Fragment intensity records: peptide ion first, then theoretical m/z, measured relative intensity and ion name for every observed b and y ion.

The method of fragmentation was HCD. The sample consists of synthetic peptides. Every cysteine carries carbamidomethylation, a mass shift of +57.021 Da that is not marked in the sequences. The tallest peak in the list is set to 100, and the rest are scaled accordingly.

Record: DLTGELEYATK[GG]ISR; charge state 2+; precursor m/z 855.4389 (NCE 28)
x 175.119 ab 11 ion y1
x 229.118 ab 33 ion b2
x 262.151 ab 32 ion y2
x 330.166 ab 24 ion b3
x 375.235 ab 25 ion y3
x 387.187 ab 9 ion b4
x 476.764 ab 2 ion y7^2+
x 516.230 ab 43 ion b5
x 541.285 ab 1 ion y8^2+
x 597.828 ab 8 ion y9^2+
x 617.373 ab 22 ion y4
x 629.314 ab 21 ion b6
x 662.349 ab 3 ion y10^2+
x 690.859 ab 13 ion y11^2+
x 718.421 ab 50 ion y5
x 741.383 ab 35 ion y12^2+
x 758.357 ab 20 ion b7
x 789.458 ab 72 ion y6
x 797.925 ab 3 ion y13^2+
x 921.420 ab 10 ion b8
x 952.521 ab 100 ion y7
x 992.457 ab 8 ion b9
x 1081.564 ab 87 ion y8
x 1093.505 ab 2 ion b10
x 1194.648 ab 59 ion y9
x 1323.690 ab 11 ion y10
x 1335.643 ab 2 ion b11
x 1380.712 ab 26 ion y11
x 1448.727 ab 2 ion b12
x 1481.759 ab 9 ion y12

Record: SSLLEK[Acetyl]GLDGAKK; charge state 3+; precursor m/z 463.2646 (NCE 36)
x 147.113 ab 20 ion y1
x 175.071 ab 34 ion b2
x 202.137 ab 2 ion y4^2+
x 259.650 ab 2 ion y5^2+
x 275.208 ab 27 ion y2
x 288.155 ab 13 ion b3
x 344.703 ab 2 ion y7^2+
x 346.245 ab 8 ion y3
x 401.239 ab 4 ion b4
x 403.266 ab 61 ion y4
x 429.756 ab 30 ion y8^2+
x 494.277 ab 12 ion y9^2+
x 518.293 ab 49 ion y5
x 530.282 ab 2 ion b5
x 550.819 ab 23 ion y10^2+
x 607.361 ab 3 ion y11^2+
x 631.377 ab 18 ion y6
x 688.399 ab 100 ion y7
x 858.504 ab 50 ion y8
x 987.547 ab 33 ion y9
x 1100.631 ab 8 ion y10

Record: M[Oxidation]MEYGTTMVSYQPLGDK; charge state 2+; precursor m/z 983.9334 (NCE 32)
x 147.113 ab 4 ion y1
x 279.083 ab 40 ion b2
x 319.161 ab 18 ion y3
x 408.126 ab 36 ion b3
x 432.245 ab 3 ion y4
x 529.298 ab 100 ion y5
x 571.189 ab 7 ion b4
x 657.357 ab 9 ion y6
x 820.420 ab 12 ion y7
x 907.452 ab 45 ion y8
x 961.346 ab 2 ion b8
x 1006.520 ab 25 ion y9
x 1137.561 ab 16 ion y10
x 1238.609 ab 22 ion y11
x 1339.656 ab 12 ion y12
x 1396.678 ab 29 ion y13
x 1559.741 ab 11 ion y14
x 1688.784 ab 7 ion y15

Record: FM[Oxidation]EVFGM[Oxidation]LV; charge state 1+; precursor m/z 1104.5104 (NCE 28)
x 295.111 ab 50 ion b2
x 378.206 ab 19 ion y3
x 424.154 ab 87 ion b3
x 435.227 ab 8 ion y4
x 523.222 ab 100 ion b4
x 582.296 ab 49 ion y5
x 670.291 ab 28 ion b5
x 681.364 ab 13 ion y6
x 727.312 ab 36 ion b6
x 874.347 ab 52 ion b7
x 987.431 ab 30 ion b8

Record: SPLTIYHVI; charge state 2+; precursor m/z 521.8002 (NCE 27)
x 132.102 ab 40 ion y1
x 185.092 ab 38 ion b2
x 298.176 ab 23 ion b3
x 368.229 ab 18 ion y3
x 373.216 ab 11 ion y6^2+
x 399.224 ab 12 ion b4
x 406.719 ab 38 ion b7^2+
x 456.253 ab 12 ion b8^2+
x 478.284 ab 52 ion y8^2+
x 512.308 ab 12 ion b5
x 531.293 ab 28 ion y4
x 644.377 ab 25 ion y5
x 745.424 ab 100 ion y6
x 858.508 ab 39 ion y7
x 911.499 ab 12 ion b8

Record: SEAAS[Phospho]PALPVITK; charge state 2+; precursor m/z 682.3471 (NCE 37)
x 147.113 ab 14 ion y1
x 217.082 ab 78 ion b2
x 248.160 ab 34 ion y2
x 288.119 ab 35 ion b3
x 359.156 ab 1 ion b4
x 361.245 ab 23 ion y3
x 419.773 ab 10 ion y8^2+
x 460.313 ab 4 ion y4
x 557.366 ab 100 ion y5
x 670.450 ab 29 ion y6
x 741.487 ab 17 ion y7
x 838.540 ab 27 ion y8

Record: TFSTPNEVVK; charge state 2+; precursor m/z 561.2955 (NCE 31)
x 147.113 ab 5 ion y1
x 246.181 ab 4 ion y2
x 249.123 ab 31 ion b2
x 336.155 ab 3 ion b3
x 343.198 ab 8 ion y6^2+
x 345.250 ab 5 ion y3
x 474.292 ab 3 ion y4
x 588.335 ab 2 ion y5
x 685.388 ab 57 ion y6
x 786.436 ab 16 ion y7
x 873.468 ab 100 ion y8
x 1020.536 ab 3 ion y9

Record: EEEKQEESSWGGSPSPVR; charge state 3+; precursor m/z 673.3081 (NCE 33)
x 175.119 ab 13 ion y1
x 186.124 ab 2 ion y3^2+
x 259.092 ab 6 ion b2
x 278.166 ab 12 ion y5^2+
x 321.682 ab 1 ion y6^2+
x 371.240 ab 13 ion y3
x 388.135 ab 2 ion b3
x 458.272 ab 9 ion y4
x 516.230 ab 2 ion b4
x 555.325 ab 62 ion y5
x 642.357 ab 10 ion y6
x 644.289 ab 5 ion b5
x 699.378 ab 36 ion y7
x 756.400 ab 100 ion y8
x 773.331 ab 3 ion b6
x 824.342 ab 1 ion b15^2+
x 902.374 ab 4 ion b7
x 942.479 ab 13 ion y9
x 989.406 ab 2 ion b8
x 1029.511 ab 4 ion y10
x 1076.438 ab 5 ion b9
x 1116.543 ab 3 ion y11

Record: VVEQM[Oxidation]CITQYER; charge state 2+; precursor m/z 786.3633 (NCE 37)
x 175.119 ab 42 ion y1
x 199.144 ab 45 ion b2
x 304.162 ab 18 ion y2
x 328.187 ab 8 ion b3
x 456.245 ab 4 ion b4
x 467.225 ab 35 ion y3
x 485.227 ab 2 ion y7^2+
x 595.283 ab 28 ion y4
x 603.281 ab 2 ion b5
x 696.331 ab 100 ion y5
x 809.415 ab 32 ion y6
x 969.446 ab 57 ion y7
x 1116.481 ab 9 ion y8
x 1244.540 ab 3 ion y9
x 1373.582 ab 4 ion y10

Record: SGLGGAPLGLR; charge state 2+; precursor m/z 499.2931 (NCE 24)
x 145.061 ab 3 ion b2
x 175.119 ab 2 ion y1
x 258.145 ab 21 ion b3
x 278.184 ab 4 ion y5^2+
x 315.166 ab 10 ion b4
x 345.224 ab 4 ion y3
x 372.188 ab 3 ion b5
x 427.266 ab 19 ion y9^2+
x 443.225 ab 15 ion b6
x 455.777 ab 2 ion y10^2+
x 458.309 ab 1 ion y4
x 555.361 ab 78 ion y5
x 626.398 ab 11 ion y6
x 683.420 ab 32 ion y7
x 740.441 ab 100 ion y8
x 853.525 ab 2 ion y9

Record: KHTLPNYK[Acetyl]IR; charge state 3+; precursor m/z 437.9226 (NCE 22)
x 175.119 ab 11 ion y1
x 229.658 ab 5 ion y3^2+
x 240.650 ab 4 ion b4^2+
x 266.161 ab 8 ion b2
x 288.203 ab 44 ion y2
x 289.176 ab 7 ion b5^2+
x 311.190 ab 20 ion y4^2+
x 346.198 ab 19 ion b6^2+
x 367.209 ab 8 ion b3
x 416.737 ab 100 ion y6^2+
x 427.730 ab 11 ion b7^2+
x 458.309 ab 66 ion y3
x 473.279 ab 12 ion y7^2+
x 480.293 ab 38 ion b4
x 512.782 ab 10 ion b8^2+
x 569.324 ab 3 ion b9^2+
x 577.346 ab 1 ion b5
x 592.333 ab 5 ion y9^2+
x 621.372 ab 63 ion y4
x 691.389 ab 17 ion b6
x 735.415 ab 21 ion y5
x 832.468 ab 13 ion y6
x 854.452 ab 9 ion b7